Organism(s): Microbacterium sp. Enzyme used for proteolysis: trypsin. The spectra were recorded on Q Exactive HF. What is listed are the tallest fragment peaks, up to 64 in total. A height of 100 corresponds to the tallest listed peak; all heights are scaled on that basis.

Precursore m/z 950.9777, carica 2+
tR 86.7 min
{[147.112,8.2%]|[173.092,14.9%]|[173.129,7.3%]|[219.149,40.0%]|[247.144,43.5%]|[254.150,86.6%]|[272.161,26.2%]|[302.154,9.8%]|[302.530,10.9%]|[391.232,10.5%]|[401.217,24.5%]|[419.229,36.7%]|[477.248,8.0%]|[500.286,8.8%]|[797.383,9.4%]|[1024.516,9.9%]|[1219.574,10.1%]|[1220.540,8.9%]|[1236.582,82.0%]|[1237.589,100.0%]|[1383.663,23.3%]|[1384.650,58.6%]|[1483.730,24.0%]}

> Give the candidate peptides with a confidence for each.
ATVFVFPDLNTGNNTYK (confidence 99%)

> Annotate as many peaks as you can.
1237.589 y11+i; 254.150 b3-18; 1236.582 y11; 247.144 internal-VF; 219.149 internal-VF-28; 419.229 b4; 272.161 b3; 401.217 b4-18; 1383.663 y12; 173.092 b2; 391.232 a4; 1219.574 y11-17; 1024.516 y9; 797.383 y7; 500.286 b5-18; 147.112 y1

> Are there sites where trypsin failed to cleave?
Missed cleavages: none.

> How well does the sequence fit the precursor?
Referenced to the computed m/z of 950.9756, the error is +2.2 ppm.